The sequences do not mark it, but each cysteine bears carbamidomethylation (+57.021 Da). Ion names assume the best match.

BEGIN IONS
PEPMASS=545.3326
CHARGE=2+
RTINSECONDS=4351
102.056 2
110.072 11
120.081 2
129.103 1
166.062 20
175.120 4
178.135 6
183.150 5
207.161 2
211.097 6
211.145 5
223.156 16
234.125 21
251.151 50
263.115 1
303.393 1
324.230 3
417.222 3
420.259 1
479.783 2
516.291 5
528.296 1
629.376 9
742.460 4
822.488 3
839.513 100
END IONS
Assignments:
| m/z | ion |
|---|---|
| 110.072 | immonium H |
| 175.120 | y1 |
| 183.150 | int(PL-CO) |
| 211.145 | int(PL) |
| 223.156 | a2 |
| 251.151 | b2 |
| 324.230 | int(PLI) |
| 417.222 | y4 |
| 420.259 | y8++ |
| 516.291 | y5 |
| 629.376 | y6 |
| 742.460 | y7 |
| 822.488 | y8-NH3 |
| 839.513 | y8 |
ID: LHPLIVGNAR 0.99
PTMs: none; Chemical formula: C49H84N16O12; Precursor error: +4.8 ppm; Share of listed intensity explained: 77%; Cleavages seen: 6 of 9; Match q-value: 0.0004; Order not shown by the fragments: L1-H2, G7-A9

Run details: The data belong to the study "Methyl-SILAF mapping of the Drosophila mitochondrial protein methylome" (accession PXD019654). Sampled organism(s): Drosophila melanogaster. The digestion used trypsin. Fragmentation | HCD.